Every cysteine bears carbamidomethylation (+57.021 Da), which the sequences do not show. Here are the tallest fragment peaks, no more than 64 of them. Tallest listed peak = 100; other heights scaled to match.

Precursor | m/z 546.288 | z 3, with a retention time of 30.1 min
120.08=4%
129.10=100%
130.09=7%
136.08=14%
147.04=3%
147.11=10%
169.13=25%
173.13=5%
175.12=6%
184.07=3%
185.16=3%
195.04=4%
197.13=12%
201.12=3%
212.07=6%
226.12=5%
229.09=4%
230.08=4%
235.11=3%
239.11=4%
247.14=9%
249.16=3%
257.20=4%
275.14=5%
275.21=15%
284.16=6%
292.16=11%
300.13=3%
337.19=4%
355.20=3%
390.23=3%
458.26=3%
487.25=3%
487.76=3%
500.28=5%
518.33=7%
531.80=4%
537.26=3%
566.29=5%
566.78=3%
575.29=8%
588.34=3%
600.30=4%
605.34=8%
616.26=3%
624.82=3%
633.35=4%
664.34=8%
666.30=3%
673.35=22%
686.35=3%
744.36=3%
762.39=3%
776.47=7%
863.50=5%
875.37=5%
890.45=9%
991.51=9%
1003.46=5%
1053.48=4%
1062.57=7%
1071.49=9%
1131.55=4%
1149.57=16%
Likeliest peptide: YKPVSATGAEDKDKK 99%
Monoisotopic mass: 1635.8468 Da
Protein: Bifunctional glutamate/proline--tRNA ligase (EPRS1, P07814)
Protein's organism: Homo sapiens
Observed mass: 1635.842 Da
Assigned peaks: y1-H2O = 129.10 | y13++ = 673.35 | y11 = 1149.57 | y2 = 275.21 | imm(Y) = 136.08 | b2 = 292.16 | y1 = 147.11 | y8 = 890.45 | y9 = 991.51 | y13-H2O++ = 664.34 | y11++ = 575.29 | y1-NH3 = 130.09 | y4 = 518.33 | internal PVS = 284.16 | b2-NH3 = 275.14 | y11-H2O++ = 566.29 | y5 = 633.35 | y2-H2O = 257.20 | y11-H2O = 1131.55 | internal PVSA = 355.20 | y6 = 762.39 | y3 = 390.23 | y12++ = 624.82

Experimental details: The sample was obtained from Homo sapiens. The experiment used HCD for fragmentation.